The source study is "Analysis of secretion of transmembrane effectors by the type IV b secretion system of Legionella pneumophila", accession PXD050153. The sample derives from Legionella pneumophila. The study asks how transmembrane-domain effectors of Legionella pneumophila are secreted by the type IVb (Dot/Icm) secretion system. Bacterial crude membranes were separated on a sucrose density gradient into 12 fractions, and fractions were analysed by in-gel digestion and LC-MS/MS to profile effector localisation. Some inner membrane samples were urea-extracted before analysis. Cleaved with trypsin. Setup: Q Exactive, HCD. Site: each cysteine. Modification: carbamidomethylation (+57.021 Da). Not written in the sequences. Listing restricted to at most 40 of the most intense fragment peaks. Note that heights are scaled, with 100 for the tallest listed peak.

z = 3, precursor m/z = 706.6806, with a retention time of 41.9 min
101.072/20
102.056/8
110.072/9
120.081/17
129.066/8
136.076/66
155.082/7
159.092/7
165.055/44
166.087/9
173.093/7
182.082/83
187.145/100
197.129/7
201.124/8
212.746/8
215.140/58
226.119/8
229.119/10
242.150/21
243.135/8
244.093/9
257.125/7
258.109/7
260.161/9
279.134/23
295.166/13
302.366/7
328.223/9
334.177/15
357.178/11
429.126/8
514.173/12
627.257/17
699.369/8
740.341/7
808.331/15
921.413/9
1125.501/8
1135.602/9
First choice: TILDQQGAEQLLGHGDM(+15.99)LY (0.90)
Mods: oxidation on M17
Elemental formula: C91H144N24O32S
Explained intensity: 68%
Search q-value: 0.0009
Termini: one end was not made by the enzyme
Marked peaks:
ion	m/z
imm Q	101.072
imm E	102.056
imm H	110.072
internal-GA	129.066
imm Y	136.076
y1	182.082
a2	187.145
b2-H2O	197.129
internal-LD-CO	201.124
b2	215.140
internal-LD	229.119
internal-QL	242.150
internal-DQ	244.093
internal-QQ	257.125
internal-EQ	258.109
y2	295.166
b3	328.223
internal-LDQ	357.178
b6	699.369
y7	808.331
y8	921.413